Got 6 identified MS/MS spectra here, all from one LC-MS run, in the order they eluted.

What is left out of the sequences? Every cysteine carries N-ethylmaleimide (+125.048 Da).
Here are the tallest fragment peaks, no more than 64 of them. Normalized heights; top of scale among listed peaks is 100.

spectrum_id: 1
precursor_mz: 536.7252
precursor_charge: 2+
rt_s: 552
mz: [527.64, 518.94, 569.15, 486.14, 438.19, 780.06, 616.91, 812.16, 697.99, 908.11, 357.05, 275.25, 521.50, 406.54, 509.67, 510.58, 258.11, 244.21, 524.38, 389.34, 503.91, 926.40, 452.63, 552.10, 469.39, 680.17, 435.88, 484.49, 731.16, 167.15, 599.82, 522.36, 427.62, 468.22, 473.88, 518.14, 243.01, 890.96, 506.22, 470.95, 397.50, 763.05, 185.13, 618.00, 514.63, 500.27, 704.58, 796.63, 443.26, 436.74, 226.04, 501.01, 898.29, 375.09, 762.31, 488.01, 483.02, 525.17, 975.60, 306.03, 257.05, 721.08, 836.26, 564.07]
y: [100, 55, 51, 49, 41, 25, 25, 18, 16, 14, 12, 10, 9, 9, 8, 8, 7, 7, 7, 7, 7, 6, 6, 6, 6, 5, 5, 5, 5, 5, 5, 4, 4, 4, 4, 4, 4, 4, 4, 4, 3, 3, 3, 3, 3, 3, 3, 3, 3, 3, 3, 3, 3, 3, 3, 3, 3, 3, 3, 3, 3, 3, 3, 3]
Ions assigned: 527.64 -> precursor-H2O^2; 569.15 -> y4; 486.14 -> b4-H2O; 438.19 -> y3; 780.06 -> b6-H2O; 616.91 -> b5-H2O; 812.16 -> y6; 697.99 -> y5; 908.11 -> b7-H2O; 357.05 -> b3-H2O; 275.25 -> y2; 406.54 -> y6^2; 258.11 -> y2-NH3; 552.10 -> y4-NH3; 680.17 -> y5-H2O; 243.01 -> b2-H2O; 375.09 -> b3; 257.05 -> y2-H2O
Putative peptide: EMNEMYQK
Match probability: 99%
Next best: none
Molecular formula: C44H69N11O16S2; Calculated monoisotopic mass: 1071.4365 Da; Order not fixed by the main ion series: E1-M2, Q7-K8

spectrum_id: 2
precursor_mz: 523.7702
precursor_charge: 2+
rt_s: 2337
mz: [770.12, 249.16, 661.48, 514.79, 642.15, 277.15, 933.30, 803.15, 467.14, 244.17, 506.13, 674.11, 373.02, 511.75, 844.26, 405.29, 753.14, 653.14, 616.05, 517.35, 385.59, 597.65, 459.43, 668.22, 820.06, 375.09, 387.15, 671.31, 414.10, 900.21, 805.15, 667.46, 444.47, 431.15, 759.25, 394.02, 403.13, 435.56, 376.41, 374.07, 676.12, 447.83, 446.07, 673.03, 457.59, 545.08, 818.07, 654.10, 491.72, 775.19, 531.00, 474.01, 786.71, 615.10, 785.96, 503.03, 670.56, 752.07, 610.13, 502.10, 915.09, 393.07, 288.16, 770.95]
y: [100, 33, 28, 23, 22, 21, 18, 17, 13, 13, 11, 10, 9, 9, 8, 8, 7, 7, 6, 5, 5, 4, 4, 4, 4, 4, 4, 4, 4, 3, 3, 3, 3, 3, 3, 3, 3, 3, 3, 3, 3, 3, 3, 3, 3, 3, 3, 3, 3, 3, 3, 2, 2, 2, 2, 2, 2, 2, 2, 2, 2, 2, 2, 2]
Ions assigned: 770.12 -> y6; 249.16 -> a2; 514.79 -> precursor-H2O^2; 642.15 -> y5; 277.15 -> b2; 933.30 -> y7; 803.15 -> b6; 467.14 -> y7^2; 244.17 -> y2; 616.05 -> b4-NH3; 387.15 -> b3-H2O; 414.10 -> y4; 900.21 -> b7; 615.10 -> b4-H2O; 770.95 -> y6+i
Putative peptide: IYQCGLPK
Match probability: 98%
Next best: none
Molecular formula: C48H75N11O13S; Calculated monoisotopic mass: 1045.5267 Da; Order not fixed by the main ion series: G5-L6

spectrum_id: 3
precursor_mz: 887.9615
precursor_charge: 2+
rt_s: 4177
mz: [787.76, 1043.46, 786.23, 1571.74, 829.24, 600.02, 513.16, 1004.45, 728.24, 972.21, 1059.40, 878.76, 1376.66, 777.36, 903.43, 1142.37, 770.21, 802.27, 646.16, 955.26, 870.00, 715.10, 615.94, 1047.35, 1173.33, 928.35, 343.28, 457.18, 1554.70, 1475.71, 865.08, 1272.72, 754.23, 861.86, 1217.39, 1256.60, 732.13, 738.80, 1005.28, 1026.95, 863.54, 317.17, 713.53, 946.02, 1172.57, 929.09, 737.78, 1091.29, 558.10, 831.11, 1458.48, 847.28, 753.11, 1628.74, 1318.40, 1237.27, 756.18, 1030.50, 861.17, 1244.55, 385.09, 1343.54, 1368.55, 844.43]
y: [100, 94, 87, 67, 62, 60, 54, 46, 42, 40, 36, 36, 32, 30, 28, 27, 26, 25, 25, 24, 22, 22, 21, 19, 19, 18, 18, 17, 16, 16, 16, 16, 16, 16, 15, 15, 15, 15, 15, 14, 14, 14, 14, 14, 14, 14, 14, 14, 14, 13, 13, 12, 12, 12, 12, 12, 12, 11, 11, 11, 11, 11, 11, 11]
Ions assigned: 1571.74 -> b15; 1004.45 -> y10; 878.76 -> precursor-H2O^2; 903.43 -> y9; 802.27 -> y8; 646.16 -> y6; 1554.70 -> b15-NH3; 754.23 -> b7-NH3; 1005.28 -> y10+i; 1628.74 -> b16; 1030.50 -> b10; 1244.55 -> b12; 1343.54 -> b13; 844.43 -> a8
Putative peptide: LINTDDVTTGVDVEVGK
Match probability: 90%
Next best: none
Molecular formula: C75H127N19O30; Calculated monoisotopic mass: 1773.8996 Da; Order not fixed by the main ion series: L1-V7, E14-V15

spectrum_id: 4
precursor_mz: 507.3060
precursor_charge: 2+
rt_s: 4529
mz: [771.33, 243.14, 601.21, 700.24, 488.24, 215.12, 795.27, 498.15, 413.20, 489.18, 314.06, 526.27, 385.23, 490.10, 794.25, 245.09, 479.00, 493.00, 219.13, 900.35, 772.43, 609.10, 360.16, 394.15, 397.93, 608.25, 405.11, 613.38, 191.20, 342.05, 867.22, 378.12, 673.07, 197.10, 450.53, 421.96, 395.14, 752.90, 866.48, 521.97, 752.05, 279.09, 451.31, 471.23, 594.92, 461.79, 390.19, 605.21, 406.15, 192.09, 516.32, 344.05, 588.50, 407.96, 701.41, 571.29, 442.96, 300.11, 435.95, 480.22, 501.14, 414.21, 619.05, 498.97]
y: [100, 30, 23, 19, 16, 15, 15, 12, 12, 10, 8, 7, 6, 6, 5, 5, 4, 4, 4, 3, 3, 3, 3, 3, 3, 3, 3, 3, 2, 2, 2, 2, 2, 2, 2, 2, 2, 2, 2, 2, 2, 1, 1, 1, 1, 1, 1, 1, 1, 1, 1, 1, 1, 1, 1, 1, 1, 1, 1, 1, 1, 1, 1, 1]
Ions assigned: 771.33 -> y7; 243.14 -> b2; 601.21 -> y5; 700.24 -> y6; 488.24 -> y4; 215.12 -> a2; 498.15 -> precursor-H2O^2; 413.20 -> b4; 314.06 -> b3; 526.27 -> b5; 385.23 -> a4; 900.35 -> y8; 772.43 -> y7+i; 867.22 -> b8; 701.41 -> y6+i; 414.21 -> b4+i
Putative peptide: LEAVLPLMK
Match probability: 99%
Next best: none
Molecular formula: C47H84N10O12S; Calculated monoisotopic mass: 1012.5991 Da; Order not fixed by the main ion series: P6-M8

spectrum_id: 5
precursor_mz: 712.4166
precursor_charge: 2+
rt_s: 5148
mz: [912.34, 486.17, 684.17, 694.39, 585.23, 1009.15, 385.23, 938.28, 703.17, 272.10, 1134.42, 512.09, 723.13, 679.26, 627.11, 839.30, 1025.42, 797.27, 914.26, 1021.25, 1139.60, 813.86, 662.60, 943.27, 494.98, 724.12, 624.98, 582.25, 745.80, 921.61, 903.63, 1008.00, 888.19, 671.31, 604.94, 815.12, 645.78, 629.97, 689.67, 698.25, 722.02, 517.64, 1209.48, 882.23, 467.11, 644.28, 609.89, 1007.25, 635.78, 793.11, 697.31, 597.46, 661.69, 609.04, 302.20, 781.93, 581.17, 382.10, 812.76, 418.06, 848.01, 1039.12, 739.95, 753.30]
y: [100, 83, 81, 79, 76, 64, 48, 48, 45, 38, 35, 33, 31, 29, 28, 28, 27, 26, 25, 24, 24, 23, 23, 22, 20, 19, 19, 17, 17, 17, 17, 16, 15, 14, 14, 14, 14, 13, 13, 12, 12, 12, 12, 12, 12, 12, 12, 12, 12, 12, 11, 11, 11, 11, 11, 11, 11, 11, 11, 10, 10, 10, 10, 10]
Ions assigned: 912.34 -> y8; 486.17 -> y4; 684.17 -> y6; 585.23 -> y5; 385.23 -> y3; 938.28 -> b9; 703.17 -> precursor-H2O^2; 272.10 -> y2; 1134.42 -> b11-H2O; 512.09 -> b5; 627.11 -> b6; 839.30 -> b8; 1025.42 -> y9; 797.27 -> y7; 1139.60 -> y10; 609.04 -> b6-H2O
Putative peptide: VGQNLDIVVTLPR
Match probability: 99%
Next best: none
Molecular formula: C63H110N18O19; Calculated monoisotopic mass: 1422.8195 Da; Order not fixed by the main ion series: V1-Q3, P12-R13

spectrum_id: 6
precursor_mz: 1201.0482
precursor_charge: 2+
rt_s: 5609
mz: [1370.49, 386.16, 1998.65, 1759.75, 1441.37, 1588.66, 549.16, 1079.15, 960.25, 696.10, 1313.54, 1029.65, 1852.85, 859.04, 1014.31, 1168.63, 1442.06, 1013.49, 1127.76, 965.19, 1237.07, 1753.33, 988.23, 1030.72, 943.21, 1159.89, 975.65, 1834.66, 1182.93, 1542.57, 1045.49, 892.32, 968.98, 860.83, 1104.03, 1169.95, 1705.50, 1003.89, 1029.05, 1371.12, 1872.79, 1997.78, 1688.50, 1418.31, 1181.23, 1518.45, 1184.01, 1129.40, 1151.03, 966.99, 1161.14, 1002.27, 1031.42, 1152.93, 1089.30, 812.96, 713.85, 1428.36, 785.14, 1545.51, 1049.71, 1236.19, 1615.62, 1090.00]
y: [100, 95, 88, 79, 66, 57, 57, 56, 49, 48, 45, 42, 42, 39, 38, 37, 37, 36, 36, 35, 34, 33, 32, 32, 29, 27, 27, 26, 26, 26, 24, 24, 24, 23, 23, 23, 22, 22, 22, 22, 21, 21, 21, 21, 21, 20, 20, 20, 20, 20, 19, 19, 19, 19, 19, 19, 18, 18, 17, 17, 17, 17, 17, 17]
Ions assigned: 1370.49 -> y12; 386.16 -> y4; 1759.75 -> y16; 1441.37 -> y13; 1588.66 -> y14; 549.16 -> y5; 960.25 -> b9; 696.10 -> y6; 1313.54 -> y11; 1852.85 -> b17; 859.04 -> y7; 1014.31 -> b10-NH3; 1013.49 -> b10-H2O; 965.19 -> y18^2; 943.21 -> b9-NH3; 1834.66 -> b17-H2O; 1542.57 -> b15; 1705.50 -> b16; 1872.79 -> y17; 1997.78 -> b18-H2O; 1688.50 -> b16-NH3; 1031.42 -> b10; 785.14 -> a8
Putative peptide: NEVEGLGNFAGDPNQYFYPGGR
Match probability: 99%
Next best: none
Molecular formula: C107H149N29O35; Calculated monoisotopic mass: 2400.0771 Da; Order not fixed by the main ion series: N1-E4, G7-N8, D12-Q15, P19-R22

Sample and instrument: Proteolysis was carried out with trypsin. The instrument was Orbitrap Fusion Lumos, and the fragmentation method was CID. Expect fragment mass errors of up to 0.5 m/z.